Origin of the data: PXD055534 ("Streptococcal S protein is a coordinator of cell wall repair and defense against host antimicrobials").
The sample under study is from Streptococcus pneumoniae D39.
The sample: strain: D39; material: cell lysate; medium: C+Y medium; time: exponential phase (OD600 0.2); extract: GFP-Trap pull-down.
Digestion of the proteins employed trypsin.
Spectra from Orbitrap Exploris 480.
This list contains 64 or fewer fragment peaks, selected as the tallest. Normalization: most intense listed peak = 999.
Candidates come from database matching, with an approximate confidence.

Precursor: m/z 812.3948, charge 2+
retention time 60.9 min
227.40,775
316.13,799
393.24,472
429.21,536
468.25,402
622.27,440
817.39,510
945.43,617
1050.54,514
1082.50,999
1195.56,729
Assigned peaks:
- y7, 817.39
- y8 +Q, 945.43
- y9 +H, 1082.50
- y10 +I, 1195.56
- b3 +SNN, 316.13
- b4 +I, 429.21
Putative IDs:
1. SNNIIHQAEQDAQR (fairly high, 90%)
Precursor error: -0.6 ppm | Share of listed intensity explained: 62% | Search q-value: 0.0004 | From protein: Cell division protein DivIVA (divIVA, Q8CWP9) | Position in protein: 89-102 | Species: Streptococcus pneumoniae | Order not shown by the fragments: S1-N3, A8-R14